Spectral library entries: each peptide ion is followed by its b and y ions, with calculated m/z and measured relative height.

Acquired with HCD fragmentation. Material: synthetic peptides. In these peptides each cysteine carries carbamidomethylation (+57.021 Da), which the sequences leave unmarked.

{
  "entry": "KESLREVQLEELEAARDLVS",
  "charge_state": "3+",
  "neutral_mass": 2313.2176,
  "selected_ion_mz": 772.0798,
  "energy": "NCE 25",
  "mz_values": [106.0499, 205.1183, 485.7694, 542.3115, 589.3304, 606.8328, 660.3675, 671.3541, 727.8961, 731.4046, 743.4046, 792.4174, 827.9360, 842.4730, 860.4472, 863.4545, 941.5051, 970.5316, 973.5313, 999.0186, 1029.0472, 1055.5605, 1083.6157, 1093.5686, 1102.5739, 1105.0947, 1212.6583, 1231.6165],
  "intensity_values": [0.102, 0.250, 0.182, 0.273, 0.102, 0.511, 0.239, 0.796, 0.489, 0.477, 0.239, 0.409, 0.193, 0.080, 0.557, 0.045, 0.057, 0.045, 0.273, 0.227, 0.159, 1.000, 0.045, 0.148, 0.182, 0.250, 0.125, 0.091],
  "label": ["y1", "y2", "b8^2", "b9^2", "y5", "b10^2", "y6", "b11^2", "b12^2", "y7", "b6", "b13^2", "b14^2", "b7", "y8", "b15^2", "b16^2", "b8", "y9", "b17^2", "y18^2", "b18^2", "b9", "y19^2", "y10", "b19^2", "b10", "y11"]
}

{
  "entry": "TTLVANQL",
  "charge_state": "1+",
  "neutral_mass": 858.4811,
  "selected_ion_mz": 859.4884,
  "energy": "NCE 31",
  "mz_values": [203.1026, 260.1605, 316.1867, 374.2034, 415.2551, 486.2922, 728.3937],
  "intensity_values": [0.286, 0.443, 1.000, 0.214, 0.543, 0.371, 0.143],
  "label": ["b2", "y2", "b3", "y3", "b4", "b5", "b7"]
}

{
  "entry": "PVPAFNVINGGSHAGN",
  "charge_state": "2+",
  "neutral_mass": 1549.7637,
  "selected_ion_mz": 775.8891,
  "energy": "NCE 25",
  "mz_values": [133.0608, 197.1284, 365.2183, 398.1783, 512.2867, 599.2532, 626.3297, 645.8331, 677.8286, 681.3517, 709.8624, 713.2961, 725.3981, 727.3628, 826.3802, 925.4486, 1039.4916, 1186.5599, 1257.5970, 1354.6498],
  "intensity_values": [0.020, 0.100, 0.020, 0.010, 0.020, 0.040, 0.010, 0.020, 1.000, 0.020, 0.030, 0.070, 0.020, 0.030, 0.090, 0.030, 0.040, 0.040, 0.020, 0.120],
  "label": ["y1", "b2", "b4", "y4", "b5", "y7", "b6", "b13^2", "y14^2", "b14^2", "b15^2", "y8", "b7", "y15^2", "y9", "y10", "y11", "y12", "y13", "y14"]
}

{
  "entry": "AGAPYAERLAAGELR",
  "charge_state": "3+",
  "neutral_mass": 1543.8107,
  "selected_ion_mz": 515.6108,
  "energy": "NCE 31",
  "mz_values": [129.0659, 175.1190, 200.1030, 288.2030, 443.2669, 474.2671, 507.7882, 543.3067, 545.3042, 616.3413, 624.8384, 673.3647, 708.8834, 737.3940],
  "intensity_values": [0.135, 0.034, 0.079, 0.124, 0.022, 0.022, 0.045, 0.393, 0.045, 0.022, 0.528, 1.000, 0.079, 0.191],
  "label": ["b2", "y1", "b3", "y2", "y8^2", "y4", "y9^2", "y10^2", "y5", "y6", "y11^2", "y12^2", "y13^2", "y14^2"]
}

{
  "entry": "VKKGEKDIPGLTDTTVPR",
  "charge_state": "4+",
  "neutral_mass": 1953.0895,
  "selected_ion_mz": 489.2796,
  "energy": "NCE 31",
  "mz_values": [136.5895, 175.1190, 186.1237, 228.1707, 236.6475, 272.1717, 287.1714, 335.7159, 351.5415, 356.2656, 371.2401, 389.2362, 393.2294, 395.2087, 422.9187, 449.7715, 461.2610, 472.2878, 494.9436, 498.2979, 526.8086, 542.3297, 573.3355, 583.3506, 633.8745, 688.3624, 691.3879, 741.9117, 771.4121, 785.4516, 789.4101, 792.4356, 898.5356, 1052.6099],
  "intensity_values": [0.030, 0.240, 0.030, 0.120, 0.020, 1.000, 0.070, 0.030, 0.010, 0.020, 0.550, 0.060, 0.060, 0.020, 0.070, 0.250, 0.050, 0.900, 0.030, 0.050, 0.430, 0.030, 0.530, 0.520, 0.130, 0.380, 0.190, 0.050, 0.100, 0.050, 0.100, 0.040, 0.150, 0.010],
  "label": ["y2^2", "y1", "y3^2", "b2", "y4^2", "y2", "y5^2", "b6^2", "b10^3", "b3", "y3", "b11^3", "b7^2", "y7^2", "b12^3", "b8^2", "b13^3", "y4", "b14^3", "b9^2", "b10^2", "b5", "y5", "b11^2", "b12^2", "y6", "b13^2", "b14^2", "y14^2", "b7", "y7", "b15^2", "b8", "b10"]
}

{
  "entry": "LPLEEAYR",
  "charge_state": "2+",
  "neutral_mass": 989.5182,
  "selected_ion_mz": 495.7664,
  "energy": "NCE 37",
  "mz_values": [175.1190, 211.1441, 338.1823, 409.2194, 439.2243, 538.2620, 667.3046, 780.3887, 877.4414],
  "intensity_values": [0.120, 0.270, 0.030, 0.160, 0.270, 0.310, 0.850, 1.000, 0.430],
  "label": ["y1", "b2", "y2", "y3", "y7^2", "y4", "y5", "y6", "y7"]
}

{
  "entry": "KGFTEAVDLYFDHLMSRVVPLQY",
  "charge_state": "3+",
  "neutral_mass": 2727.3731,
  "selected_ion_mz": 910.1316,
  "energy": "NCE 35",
  "mz_values": [182.0812, 186.1237, 310.1397, 333.1921, 423.2238, 424.7111, 434.2398, 481.2531, 520.2766, 563.2824, 619.3450, 634.3195, 671.8687, 729.3821, 733.3879, 762.3619, 802.9163, 818.9039, 848.4149, 874.5145, 884.4480, 940.9900, 998.5035, 1005.9907, 1048.0377, 1055.5249, 1083.5563, 1092.5870, 1105.0592, 1124.5623, 1148.0775, 1153.5856, 1198.6014, 1205.6711, 1210.1276, 1271.6306, 1272.1356, 1274.1569, 1300.6464, 1342.7300, 1386.6576],
  "intensity_values": [0.410, 0.120, 0.640, 0.200, 0.080, 0.020, 0.080, 0.020, 1.000, 0.160, 0.080, 0.180, 0.070, 0.030, 0.220, 0.330, 0.020, 0.120, 0.370, 0.050, 0.040, 0.040, 0.050, 0.120, 0.060, 0.200, 0.060, 0.440, 0.620, 0.140, 0.030, 0.050, 0.030, 0.220, 0.190, 0.040, 0.020, 0.020, 0.040, 0.050, 0.100],
  "label": ["y1", "b2", "y2", "b3", "y3", "b8^2", "b4", "b9^2", "y4", "b5", "y5", "b6", "y11^2", "y12^2", "b7", "b13^2", "y13^2", "b14^2", "b8", "y7", "y14^2", "y15^2", "y16^2", "b17^2", "y17^2", "b18^2", "y18^2", "y9", "b19^2", "b10", "y19^2", "b20^2", "y20^2", "y10", "b21^2", "b11", "y21^2", "b22^2", "y22^2", "y11", "b12"]
}

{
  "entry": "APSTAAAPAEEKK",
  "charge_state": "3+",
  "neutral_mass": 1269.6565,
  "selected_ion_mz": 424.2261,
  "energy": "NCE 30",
  "mz_values": [147.1128, 169.0972, 256.1292, 275.2078, 351.1951, 357.1768, 386.7136, 404.2504, 422.2322, 428.2140, 457.7507, 499.2511, 508.2746, 533.2930, 551.7906, 570.2882, 600.3170, 604.3301, 701.3828, 772.4199, 843.4570, 914.4942, 1015.5419],
  "intensity_values": [0.110, 0.220, 0.020, 0.170, 1.000, 0.120, 0.070, 0.080, 0.020, 0.310, 0.080, 0.360, 0.060, 0.180, 0.080, 0.110, 0.060, 0.340, 0.770, 0.140, 0.140, 0.090, 0.020],
  "label": ["y1", "b2", "b3", "y2", "y6^2", "b4", "y7^2", "y3", "y8^2", "b5", "y9^2", "b6", "y10^2", "y4", "y11^2", "b7", "y12^2", "y5", "y6", "y7", "y8", "y9", "y10"]
}